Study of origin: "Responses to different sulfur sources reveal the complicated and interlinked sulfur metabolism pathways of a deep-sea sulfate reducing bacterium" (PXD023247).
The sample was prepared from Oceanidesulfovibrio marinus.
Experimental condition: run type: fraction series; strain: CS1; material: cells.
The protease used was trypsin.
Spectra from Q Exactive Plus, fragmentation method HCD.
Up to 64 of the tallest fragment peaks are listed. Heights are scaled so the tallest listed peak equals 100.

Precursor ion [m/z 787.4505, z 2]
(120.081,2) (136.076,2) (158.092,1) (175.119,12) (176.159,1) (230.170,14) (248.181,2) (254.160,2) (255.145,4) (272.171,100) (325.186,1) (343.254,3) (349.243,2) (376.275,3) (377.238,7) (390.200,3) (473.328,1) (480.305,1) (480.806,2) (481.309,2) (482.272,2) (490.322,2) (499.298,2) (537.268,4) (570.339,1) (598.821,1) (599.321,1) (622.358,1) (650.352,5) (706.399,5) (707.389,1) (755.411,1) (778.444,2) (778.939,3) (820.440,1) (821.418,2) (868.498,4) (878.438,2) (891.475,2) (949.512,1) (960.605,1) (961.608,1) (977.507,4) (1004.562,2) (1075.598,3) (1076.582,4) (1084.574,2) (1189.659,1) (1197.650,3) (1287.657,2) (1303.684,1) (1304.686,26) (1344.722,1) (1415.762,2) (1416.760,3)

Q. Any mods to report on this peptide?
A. Yes, record a TMT 6/10/11-plex tag on the N-terminus.

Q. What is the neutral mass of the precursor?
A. 1572.886 Da, i.e. (m/z − 1.00728) × 2.

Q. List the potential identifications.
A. [+229.1629]-FLTDNAIAPGAVR
How sure: 0.99

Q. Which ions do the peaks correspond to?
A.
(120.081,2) [Imm-F] (136.076,2) [unknown] (158.092,1) [y1-NH3] (175.119,12) [y1] (176.159,1) [unknown] (230.170,14) [intact tag] (248.181,2) [unknown] (254.160,2) [unknown] (255.145,4) [unknown] (272.171,100) [unknown] (325.186,1) [int(PGAV)] (343.254,3) [unknown] (349.243,2) [a1] (376.275,3) [unknown] (377.238,7) [b1] (390.200,3) [unknown] (473.328,1) [unknown] (480.305,1) [unknown] (480.806,2) [unknown] (481.309,2) [unknown] (482.272,2) [y5-NH3] (490.322,2) [b2] (499.298,2) [y5] (537.268,4) [unknown] (570.339,1) [y6] (598.821,1) [unknown] (599.321,1) [unknown] (622.358,1) [unknown] (650.352,5) [unknown] (706.399,5) [b4] (707.389,1) [unknown] (755.411,1) [unknown] (778.444,2) [parent-H2O++] (778.939,3) [parent-NH3++] (820.440,1) [b5] (821.418,2) [unknown] (868.498,4) [y9] (878.438,2) [unknown] (891.475,2) [b6] (949.512,1) [unknown] (960.605,1) [unknown] (961.608,1) [unknown] (977.507,4) [unknown] (1004.562,2) [b7] (1075.598,3) [b8] (1076.582,4) [unknown] (1084.574,2) [y11] (1189.659,1) [unknown] (1197.650,3) [y12] (1287.657,2) [unknown] (1303.684,1) [unknown] (1304.686,26) [unknown] (1344.722,1) [unknown] (1415.762,2) [unknown] (1416.760,3) [unknown]

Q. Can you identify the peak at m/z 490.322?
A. m/z 490.322, ion b2, the first 2 residues (FL), charge 1+.

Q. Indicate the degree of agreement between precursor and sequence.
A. A theoretical m/z of 787.4486 puts the error at +2.4 ppm.